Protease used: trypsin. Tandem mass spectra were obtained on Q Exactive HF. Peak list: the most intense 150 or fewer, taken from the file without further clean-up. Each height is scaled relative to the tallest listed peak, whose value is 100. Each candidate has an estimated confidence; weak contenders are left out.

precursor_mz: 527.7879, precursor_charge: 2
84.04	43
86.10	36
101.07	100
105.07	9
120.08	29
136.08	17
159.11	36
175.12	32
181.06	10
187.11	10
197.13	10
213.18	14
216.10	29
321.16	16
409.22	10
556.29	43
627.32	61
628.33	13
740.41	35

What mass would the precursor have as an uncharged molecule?
M = (m/z − 1.00728) × 2 = 1053.561 Da.

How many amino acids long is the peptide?
It has 9 residues.

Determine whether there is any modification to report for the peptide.
No, there is none to report.

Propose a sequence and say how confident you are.
VSQLAFAYR (confidence 99%)

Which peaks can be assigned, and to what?
175.12: y1 | 409.22: y3 | 556.29: y4 | 627.32: y5 | 740.41: y6 | 187.11: b2 | 321.16: y2-NH3 | 159.11: a2 | 216.10: int. SQ | 84.04: imm Q-NH3 | 86.10: imm L/I | 101.07: imm Q | 120.08: imm F | 136.08: imm Y

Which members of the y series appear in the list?
y1, y3, y4, y5 and y6.

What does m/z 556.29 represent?
m/z 556.29 represents y4, namely the last 4 residues (FAYR), charge 1+.

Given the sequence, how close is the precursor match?
Referenced to the computed m/z of 527.7876, the error is +0.5 ppm.

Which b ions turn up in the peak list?
b2.